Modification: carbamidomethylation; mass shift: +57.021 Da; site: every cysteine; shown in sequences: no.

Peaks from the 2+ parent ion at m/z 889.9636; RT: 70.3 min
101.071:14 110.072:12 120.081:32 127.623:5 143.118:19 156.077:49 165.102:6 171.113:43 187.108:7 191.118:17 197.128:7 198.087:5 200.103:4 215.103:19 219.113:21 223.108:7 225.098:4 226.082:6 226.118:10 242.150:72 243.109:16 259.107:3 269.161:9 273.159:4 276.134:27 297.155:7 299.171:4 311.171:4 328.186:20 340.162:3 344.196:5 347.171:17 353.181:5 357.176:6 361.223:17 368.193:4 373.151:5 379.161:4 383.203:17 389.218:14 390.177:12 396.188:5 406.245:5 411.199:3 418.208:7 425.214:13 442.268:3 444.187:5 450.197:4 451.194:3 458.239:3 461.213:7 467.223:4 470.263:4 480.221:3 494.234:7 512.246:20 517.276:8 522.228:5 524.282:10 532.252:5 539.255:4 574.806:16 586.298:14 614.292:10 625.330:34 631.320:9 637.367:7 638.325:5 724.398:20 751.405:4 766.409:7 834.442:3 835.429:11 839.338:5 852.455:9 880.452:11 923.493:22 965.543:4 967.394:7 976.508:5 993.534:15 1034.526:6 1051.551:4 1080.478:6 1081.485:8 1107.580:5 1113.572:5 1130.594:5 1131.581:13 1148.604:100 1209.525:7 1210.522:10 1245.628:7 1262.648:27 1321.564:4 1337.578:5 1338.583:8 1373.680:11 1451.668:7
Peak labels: 156.077 (y1); 269.161 (y2); 383.203 (y3); 512.246 (y4); 625.330 (y5); 724.398 (y6); 852.455 (y7); 923.493 (y8); 1051.551 (y9); 1148.604 (y10); 574.806 (y10++); 1262.648 (y11); 171.113 (b2); 242.150 (b3); 389.218 (b4); 517.276 (b5); 631.320 (b6); 494.234 (y4-H2O); 834.442 (y7-H2O); 835.429 (y7-NH3); 1034.526 (y9-NH3); 1130.594 (y10-H2O); 1131.581 (y10-NH3); 1245.628 (y11-NH3); 1373.680 (y12-NH3); 614.292 (b6-NH3); 143.118 (a2); 361.223 (a4); 191.118 (int. AF-CO); 200.103 (int. QA); 219.113 (int. AF); 226.118 (int. PQ); 243.109 (int. QN); 276.134 (int. FQ); 297.155 (int. PQA); 299.171 (int. AQV); 340.162 (int. QNP); 347.171 (int. AFQ); 357.176 (int. LEN); 390.177 (int. FQN); 411.199 (int. NPQA); 425.214 (int. PQAQ); 461.213 (int. AFQN); 470.263 (int. QVLE); 524.282 (int. PQAQV); 637.367 (int. PQAQVL); 101.071 (Imm-Q); 110.072 (Imm-H); 120.081 (Imm-F)
Possible peptides:
  AVAFQNPQAQVLENLH (prob. 99%)
PTMs: none
Chemical formula: C79H123N23O24
Monoisotopic mass: 1777.9111 Da
Intensity explained: 72%
Cleavages seen: 14 of 15
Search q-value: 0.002

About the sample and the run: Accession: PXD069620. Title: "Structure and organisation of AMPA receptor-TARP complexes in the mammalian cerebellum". The sample was taken from Sus scrofa domesticus. Protein cleavage by trypsin. Instrument: Q Exactive Plus, HCD.